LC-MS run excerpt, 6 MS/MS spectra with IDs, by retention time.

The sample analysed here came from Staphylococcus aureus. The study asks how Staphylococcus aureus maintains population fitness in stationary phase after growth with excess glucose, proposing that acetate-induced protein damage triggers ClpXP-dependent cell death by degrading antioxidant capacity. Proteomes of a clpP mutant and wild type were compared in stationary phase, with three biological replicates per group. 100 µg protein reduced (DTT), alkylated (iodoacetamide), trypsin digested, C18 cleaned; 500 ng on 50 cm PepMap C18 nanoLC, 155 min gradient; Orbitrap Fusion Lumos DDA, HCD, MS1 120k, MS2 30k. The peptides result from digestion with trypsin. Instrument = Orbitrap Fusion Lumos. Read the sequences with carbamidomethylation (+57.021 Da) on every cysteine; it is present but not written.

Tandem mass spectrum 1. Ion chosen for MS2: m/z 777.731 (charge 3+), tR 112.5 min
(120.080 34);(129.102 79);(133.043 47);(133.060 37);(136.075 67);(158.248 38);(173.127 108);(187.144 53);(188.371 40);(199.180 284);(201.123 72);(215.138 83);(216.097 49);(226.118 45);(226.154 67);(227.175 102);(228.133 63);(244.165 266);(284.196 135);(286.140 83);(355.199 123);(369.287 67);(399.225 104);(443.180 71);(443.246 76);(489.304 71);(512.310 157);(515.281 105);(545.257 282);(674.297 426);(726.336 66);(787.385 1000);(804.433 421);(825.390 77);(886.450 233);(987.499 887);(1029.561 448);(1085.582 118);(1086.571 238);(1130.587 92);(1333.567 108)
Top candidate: IIGIDLGTTNSCVTVLEGDEPK [99%]
Fragment ions:
| m/z | ion |
|---|---|
| 129.102 | y1-H2O |
| 133.043 | C(cam) immonium |
| 173.127 | internal VT-CO |
| 199.180 | a2 |
| 201.123 | internal VT |
| 216.097 | internal TN |
| 226.154 | y2-H2O |
| 227.175 | b2 |
| 244.165 | y2 |
| 284.196 | b3 |
| 286.140 | internal GID |
| 355.199 | y3-H2O |
| 399.225 | internal IGID |
| 512.310 | b5 |
| 545.257 | y5 |
| 674.297 | y6 |
| 787.385 | y7 |
| 825.390 | y15(2+) |
| 886.450 | y8 |
| 987.499 | y9 |
| 1085.582 | b11 |
| 1086.571 | y10 |

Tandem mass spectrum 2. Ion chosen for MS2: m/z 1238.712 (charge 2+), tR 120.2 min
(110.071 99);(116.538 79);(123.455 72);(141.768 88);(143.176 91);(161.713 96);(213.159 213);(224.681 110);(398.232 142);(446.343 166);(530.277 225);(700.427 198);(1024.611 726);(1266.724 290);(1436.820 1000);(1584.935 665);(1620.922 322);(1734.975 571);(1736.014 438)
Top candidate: LVETSLVNAIGISVAHTALNLNVK [90%]
Fragment ions:
| m/z | ion |
|---|---|
| 110.071 | H immonium |
| 213.159 | b2 |
| 530.277 | b5 |
| 700.427 | y6 |
| 1266.724 | y12 |
| 1436.820 | y14 |
| 1620.922 | y16 |
| 1734.975 | y17 |

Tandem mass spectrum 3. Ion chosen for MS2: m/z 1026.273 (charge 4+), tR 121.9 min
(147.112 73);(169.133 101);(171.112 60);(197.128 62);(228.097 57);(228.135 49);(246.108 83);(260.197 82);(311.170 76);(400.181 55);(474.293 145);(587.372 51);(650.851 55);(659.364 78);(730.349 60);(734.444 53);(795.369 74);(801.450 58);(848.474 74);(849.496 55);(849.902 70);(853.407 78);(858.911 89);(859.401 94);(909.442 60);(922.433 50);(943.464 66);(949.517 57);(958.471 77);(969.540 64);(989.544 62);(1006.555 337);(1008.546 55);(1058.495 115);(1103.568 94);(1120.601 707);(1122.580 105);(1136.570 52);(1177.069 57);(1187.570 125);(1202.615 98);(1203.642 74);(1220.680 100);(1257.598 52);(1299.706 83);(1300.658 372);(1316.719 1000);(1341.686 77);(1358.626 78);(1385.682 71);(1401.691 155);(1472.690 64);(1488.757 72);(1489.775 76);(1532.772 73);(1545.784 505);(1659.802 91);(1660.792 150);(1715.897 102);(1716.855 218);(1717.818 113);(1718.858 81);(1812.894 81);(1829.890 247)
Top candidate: SGTLTYEAVHQLTEEGIGQTTAVGIGGDPVNGTNFIDVLK [99%]
Fragment ions:
| m/z | ion |
|---|---|
| 147.112 | y1 |
| 169.133 | internal PV-CO |
| 171.112 | internal AV |
| 197.128 | internal PV |
| 228.097 | b3-H2O |
| 228.135 | internal GIG |
| 246.108 | b3 |
| 260.197 | y2 |
| 311.170 | internal PVN |
| 474.293 | y4 |
| 587.372 | y5 |
| 734.444 | y6 |
| 848.474 | y7 |
| 849.902 | b16-H2O(2+) |
| 858.911 | b16(2+) |
| 989.544 | y9-NH3 |
| 1006.555 | y9 |
| 1058.495 | b20(2+) |
| 1103.568 | y10-NH3 |
| 1120.601 | y10 |
| 1187.570 | b11 |
| 1299.706 | y12-NH3 |
| 1300.658 | b12 |
| 1316.719 | y12 |
| 1401.691 | b13 |
| 1488.757 | y14 |
| 1545.784 | y15 |
| 1659.802 | b15 |
| 1660.792 | b15+i |
| 1715.897 | y17 |
| 1812.894 | b17-NH3 |
| 1829.890 | b17 |

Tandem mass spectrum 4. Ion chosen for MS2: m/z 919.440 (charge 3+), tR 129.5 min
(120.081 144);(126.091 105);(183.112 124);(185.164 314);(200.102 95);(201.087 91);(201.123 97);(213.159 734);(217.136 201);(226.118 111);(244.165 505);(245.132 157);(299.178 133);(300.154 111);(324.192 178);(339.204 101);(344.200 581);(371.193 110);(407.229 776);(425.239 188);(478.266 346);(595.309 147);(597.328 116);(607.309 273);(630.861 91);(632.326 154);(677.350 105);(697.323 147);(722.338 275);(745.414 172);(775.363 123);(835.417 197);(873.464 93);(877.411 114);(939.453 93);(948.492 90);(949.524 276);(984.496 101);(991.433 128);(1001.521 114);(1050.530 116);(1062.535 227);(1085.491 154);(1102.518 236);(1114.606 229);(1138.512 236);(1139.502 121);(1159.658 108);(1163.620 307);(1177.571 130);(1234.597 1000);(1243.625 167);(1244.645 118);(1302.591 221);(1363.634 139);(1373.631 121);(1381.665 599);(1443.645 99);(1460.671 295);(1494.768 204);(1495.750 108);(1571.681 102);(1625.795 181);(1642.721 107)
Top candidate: [Gln->pyro-Glu]-QIVTATGDGSIAAQSAAEYIEHLNDQA [90%]
Fragment ions:
| m/z | ion |
|---|---|
| 200.102 | y2-H2O |
| 201.087 | y2-NH3 |
| 324.192 | b3 |
| 407.229 | b4-H2O |
| 425.239 | b4 |
| 478.266 | b5-H2O |
| 597.328 | b6 |
| 697.323 | y6 |
| 939.453 | y8 |
| 1085.491 | y9-NH3 |
| 1102.518 | y9 |
| 1302.591 | y11 |
| 1373.631 | y12 |
| 1443.645 | y13-NH3 |
| 1460.671 | y13 |
| 1571.681 | y14-NH3 |
| 1642.721 | y15-NH3 |

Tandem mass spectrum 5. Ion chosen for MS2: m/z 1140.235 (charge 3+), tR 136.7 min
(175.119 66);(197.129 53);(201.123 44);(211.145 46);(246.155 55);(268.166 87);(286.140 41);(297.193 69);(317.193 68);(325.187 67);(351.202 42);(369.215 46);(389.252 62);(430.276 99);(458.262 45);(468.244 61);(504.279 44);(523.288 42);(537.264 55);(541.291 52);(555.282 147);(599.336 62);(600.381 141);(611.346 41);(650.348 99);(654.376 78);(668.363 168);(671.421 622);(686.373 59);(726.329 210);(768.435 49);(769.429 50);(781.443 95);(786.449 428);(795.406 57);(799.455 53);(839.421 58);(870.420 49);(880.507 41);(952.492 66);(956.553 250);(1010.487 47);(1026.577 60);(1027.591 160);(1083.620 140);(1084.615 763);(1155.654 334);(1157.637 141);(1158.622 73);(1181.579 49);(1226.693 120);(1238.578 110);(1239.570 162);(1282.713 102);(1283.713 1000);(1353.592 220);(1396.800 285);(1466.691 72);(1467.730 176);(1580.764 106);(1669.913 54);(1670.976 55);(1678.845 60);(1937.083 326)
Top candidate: ATDATIDSLLPLLDDGDILIDGGNTNYQDTIR [90%]
Fragment ions:
| m/z | ion |
|---|---|
| 175.119 | y1 |
| 389.252 | y3 |
| 504.279 | y4 |
| 555.282 | b6-H2O |
| 795.406 | y6 |
| 870.420 | b9-H2O |
| 1010.487 | y8 |
| 1238.578 | y11 |
| 1353.592 | y12 |
| 1466.691 | y13 |

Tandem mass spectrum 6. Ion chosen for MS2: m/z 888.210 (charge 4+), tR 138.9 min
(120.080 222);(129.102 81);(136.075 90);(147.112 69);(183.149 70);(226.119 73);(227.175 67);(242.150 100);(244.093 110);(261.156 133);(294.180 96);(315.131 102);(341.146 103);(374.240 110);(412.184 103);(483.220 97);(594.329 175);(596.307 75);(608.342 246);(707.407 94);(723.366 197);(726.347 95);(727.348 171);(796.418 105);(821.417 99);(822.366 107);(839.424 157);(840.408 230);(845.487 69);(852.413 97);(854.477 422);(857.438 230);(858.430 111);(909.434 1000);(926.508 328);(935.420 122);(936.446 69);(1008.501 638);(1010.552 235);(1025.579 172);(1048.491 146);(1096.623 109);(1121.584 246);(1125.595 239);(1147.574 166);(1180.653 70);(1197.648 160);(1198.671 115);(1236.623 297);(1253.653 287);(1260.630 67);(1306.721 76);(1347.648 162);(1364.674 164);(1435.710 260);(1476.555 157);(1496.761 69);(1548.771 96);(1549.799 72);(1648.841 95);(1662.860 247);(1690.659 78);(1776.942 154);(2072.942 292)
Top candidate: LPVVNFAAGGVATPQDAALMMELGADGVFVGSGIFK [90%]
Fragment ions:
| m/z | ion |
|---|---|
| 120.080 | F immonium |
| 129.102 | y1-H2O |
| 147.112 | y1 |
| 183.149 | a2 |
| 242.150 | internal LGA |
| 244.093 | internal GAD |
| 294.180 | y2 |
| 315.131 | internal QDA |
| 341.146 | internal PQD |
| 412.184 | internal PQDA |
| 483.220 | internal PQDAA |
| 596.307 | internal PQDAAL |
| 608.342 | y6 |
| 707.407 | y7 |
| 854.477 | y8 |
| 926.508 | b10 |
| 1010.552 | y10 |
| 1025.579 | b11 |
| 1096.623 | b12 |
| 1125.595 | y11 |
| 1197.648 | b13 |
| 1236.623 | y13-NH3 |
| 1253.653 | y13 |
| 1662.860 | b18-NH3 |